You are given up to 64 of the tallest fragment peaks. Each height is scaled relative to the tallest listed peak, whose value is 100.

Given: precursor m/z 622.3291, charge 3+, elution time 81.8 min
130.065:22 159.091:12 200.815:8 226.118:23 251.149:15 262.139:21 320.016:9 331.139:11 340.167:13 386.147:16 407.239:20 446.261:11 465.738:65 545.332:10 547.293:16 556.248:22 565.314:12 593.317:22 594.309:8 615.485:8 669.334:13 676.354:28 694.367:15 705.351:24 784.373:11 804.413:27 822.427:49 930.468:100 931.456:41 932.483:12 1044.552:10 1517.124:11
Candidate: IHGVWTQLPQC[+57.0215]VAIDK (confident, 99%)
PTMs: carbamidomethylation on C11; Molecular formula: C84H133N23O23S; Precursor error: -0.6 ppm; Backbone bonds with an ion: 10 of 15; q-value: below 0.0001; Protein's organism: Homo sapiens; Precursor neutral mass: 1863.965 Da; Termini: one end was not made by the enzyme
Assigned peaks: 930.468 (y8), 465.738 (y8 2+), 822.427 (b7), 676.354 (b6-H2O), 804.413 (b7-H2O), 705.351 (y6), 226.118 (internal-PQ), 593.317 (b5), 262.139 (y2), 407.239 (b4), 386.147 (internal-PQC[+57.0215]), 251.149 (b2), 694.367 (b6), 669.334 (internal-PQC[+57.0215]VAI), 159.091 (imm(W)), 446.261 (y4), 545.332 (y5)

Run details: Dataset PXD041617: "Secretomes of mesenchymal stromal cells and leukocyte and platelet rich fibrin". Species of origin: Homo sapiens. Sample details: material: L-PRF conditioned medium; extract: conditioned medium, 3 kDa ultrafiltration. The enzyme used for digestion was trypsin. The spectra come from LTQ Orbitrap Elite, and fragmentation was by HCD.